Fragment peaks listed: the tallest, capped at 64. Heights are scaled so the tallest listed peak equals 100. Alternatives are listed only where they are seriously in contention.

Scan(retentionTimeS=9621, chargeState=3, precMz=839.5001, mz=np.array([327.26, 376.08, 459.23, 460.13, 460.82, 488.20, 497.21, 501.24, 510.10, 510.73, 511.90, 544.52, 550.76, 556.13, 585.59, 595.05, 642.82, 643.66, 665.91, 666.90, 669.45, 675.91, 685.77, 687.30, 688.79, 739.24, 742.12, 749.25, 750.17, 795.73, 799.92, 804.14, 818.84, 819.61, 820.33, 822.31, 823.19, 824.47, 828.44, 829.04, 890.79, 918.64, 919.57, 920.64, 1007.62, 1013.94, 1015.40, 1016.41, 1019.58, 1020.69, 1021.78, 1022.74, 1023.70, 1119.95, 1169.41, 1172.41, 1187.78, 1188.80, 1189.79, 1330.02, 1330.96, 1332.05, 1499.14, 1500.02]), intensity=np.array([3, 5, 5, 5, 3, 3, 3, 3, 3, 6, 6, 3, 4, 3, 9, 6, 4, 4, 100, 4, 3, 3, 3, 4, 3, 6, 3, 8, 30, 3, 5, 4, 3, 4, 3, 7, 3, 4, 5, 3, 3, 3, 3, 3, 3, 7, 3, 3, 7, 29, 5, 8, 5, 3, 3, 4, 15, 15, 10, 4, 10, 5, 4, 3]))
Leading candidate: [TMT6plex]-GTAPPPPATPAPPLPPVLQSLLR (confidence 90%)
Formula: C115[13C]4H195N28[15N]O30; Monoisotopic mass: 2515.4729 Da; Mass error: +2.2 ppm; Bond coverage: 8 of 22; Protein match: Peroxisomal assembly protein PEX3 (PAPYR_5495, A0ABQ8UHP2); Position in protein: 287-309; Stretches of unproven order: G1-A3, P4-A8, P10-A11, P13-L14, V17-Q19, S20-R23
Identified fragments: 665.91 = y12++ | 1020.69 = y20-H2O++ | 1187.78 = b11 | 585.59 = b11-H2O++ | 1022.74 = y9 | 749.25 = y14++ | 1019.58 = b9 | 1023.70 = y9 13C | 459.23 = b3 | 828.44 = y7 | 799.92 = y15++ | 642.82 = b12++ | 918.64 = b8 | 488.20 = y4

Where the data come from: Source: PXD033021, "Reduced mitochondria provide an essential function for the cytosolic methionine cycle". Sample source (organism): Paratrimastix pyriformis. The sample: material: cells; tmt channels: differential centrifugation subcellular fractions (LOPIT). The protease here was trypsin. The instrument was Orbitrap Fusion, and the fragmentation method was CID. MS2 resolution: low (0.5 m/z tolerance).